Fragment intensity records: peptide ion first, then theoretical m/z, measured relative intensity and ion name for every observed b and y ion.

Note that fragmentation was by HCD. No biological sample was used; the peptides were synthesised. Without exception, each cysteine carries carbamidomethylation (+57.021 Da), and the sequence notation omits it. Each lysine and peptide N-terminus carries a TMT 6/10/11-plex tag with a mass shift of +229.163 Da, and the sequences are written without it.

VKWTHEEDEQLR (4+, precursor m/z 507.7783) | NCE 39
175.119	23	y1
288.203	9	y2
329.239	4	b1
343.752	22	b2^2
370.899	12	b5^3
413.913	15	b6^3
416.262	15	y3
436.792	32	b3^2
456.927	7	b7^3
487.315	100	b4^2
495.270	16	b8^3
528.241	4	y8^2
538.284	5	b9^3
545.304	28	y4
555.845	27	b5^2
618.665	2	b11^3
620.366	4	b6^2
660.331	25	y5
684.887	2	b7^2
686.497	1	b2
742.401	4	b8^2
789.374	22	y6
806.922	2	b9^2
918.416	16	y7
973.624	1	b4
1055.475	2	y8

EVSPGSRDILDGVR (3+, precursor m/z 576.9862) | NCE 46
175.119	56	y1
274.187	2	y2
331.209	100	y3
359.213	36	b1
446.236	8	y4
458.281	26	b2
471.764	3	b7^2
472.270	2	y8^2
529.277	24	b8^2
545.313	39	b3
559.320	10	y5
585.819	5	b9^2
592.823	2	y11^2
636.339	1	y12^2
642.366	4	b4
672.404	13	y6
685.873	3	y13^2
699.387	9	b5
699.875	12	b11^2
728.386	5	b12^2
786.419	6	b6
787.431	10	y7
1170.632	2	b9

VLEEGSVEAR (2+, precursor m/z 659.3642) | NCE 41
175.119	71	y1
246.156	100	y2
329.239	58	b1
375.199	5	y3
442.323	26	b2
474.267	5	y4
561.299	4	y5
571.365	35	b3
618.321	35	y6
700.408	20	b4
747.363	24	y7
757.429	31	b5
844.461	51	b6
876.406	13	y8
943.530	10	b7
989.490	30	y9
1072.572	13	b8

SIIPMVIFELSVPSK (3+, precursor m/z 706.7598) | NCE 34
280.684	4	y3^2
376.276	13	y1
430.286	3	b2
463.308	6	y2
543.370	20	b3
560.361	100	y3
659.429	8	y4
746.461	10	y5
771.464	24	b5
859.545	3	y6
870.532	50	b6
983.616	31	b7
988.588	1	y7
1130.684	4	b8
1135.656	1	y8
1259.727	3	b9

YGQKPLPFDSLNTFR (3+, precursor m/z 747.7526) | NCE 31
175.119	20	y1
322.187	4	y2
393.234	10	b1
423.235	2	y3
450.255	3	b2
468.289	68	b4^2
516.816	7	b5^2
537.278	3	y4
548.775	7	y9^2
573.358	100	b6^2
578.314	7	b3
621.884	2	b7^2
650.362	2	y5
695.418	7	b8^2
737.394	40	y6
752.932	46	b9^2
796.448	9	b10^2
832.472	5	y12^2
852.421	5	y7
852.990	7	b11^2
896.501	2	y13^2
910.011	7	b12^2
925.012	10	y14^2
935.571	3	b4
960.535	5	b13^2
999.489	4	y8
1034.069	6	b14^2
1096.542	33	y9
1145.708	3	b6
1209.626	2	y10
1306.679	14	y11

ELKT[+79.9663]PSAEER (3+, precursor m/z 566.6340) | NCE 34
175.119	39	y1
304.162	59	y2
359.213	11	b1
415.281	16	b3^2
433.204	2	y3
504.241	4	y4
505.788	12	b4^2
633.349	3	b7^2
688.326	100	y6
697.870	16	b8^2
762.392	5	b9^2